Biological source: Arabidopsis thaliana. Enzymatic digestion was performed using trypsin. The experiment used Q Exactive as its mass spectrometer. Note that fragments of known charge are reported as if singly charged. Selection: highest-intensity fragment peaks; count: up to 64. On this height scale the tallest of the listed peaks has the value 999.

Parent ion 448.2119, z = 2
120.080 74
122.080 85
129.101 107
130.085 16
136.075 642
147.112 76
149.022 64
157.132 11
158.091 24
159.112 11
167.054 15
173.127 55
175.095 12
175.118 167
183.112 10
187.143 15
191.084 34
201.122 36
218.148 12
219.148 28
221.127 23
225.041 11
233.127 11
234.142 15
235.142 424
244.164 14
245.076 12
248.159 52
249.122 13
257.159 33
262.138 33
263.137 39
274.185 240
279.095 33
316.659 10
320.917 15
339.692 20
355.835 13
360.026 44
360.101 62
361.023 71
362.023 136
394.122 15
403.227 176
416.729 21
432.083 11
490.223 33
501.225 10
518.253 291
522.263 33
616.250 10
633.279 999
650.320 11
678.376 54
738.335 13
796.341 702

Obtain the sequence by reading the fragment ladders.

The precursor sits at m/z 448.2119 with charge 2+, so the neutral mass is 894.409 Da.

y-ion ladder, read starting at the C-terminus, from H2O plus a proton (19.018):
y1 175.118: +156.100 = R
y2 274.185: +99.067 = V
y3 403.227: +129.042 = E
y4 518.253: +115.026 = D
y5 633.279: +115.026 = D
y6 796.341: +163.062 = Y
How far from the last y ion to MH+? 99.08 = V

The peptide VYDDEVR is the match, with a theoretical mass of 894.408 Da.

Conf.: 0.99
Assigned peaks: y1 +R 175.12; y2 +V 274.19; y3 +E 403.23; y4 +D 518.25; y5 +D 633.28; y6 +Y 796.34; b2 +VY 263.14; y1-NH3 158.09; y2-NH3 257.16; y4-NH3 501.23; y5-NH3 616.25; a2 235.14; int(DE) 245.08; int(YD) 279.10; int(DDE) 360.10; int(YDD) 394.12; imm. Y 136.08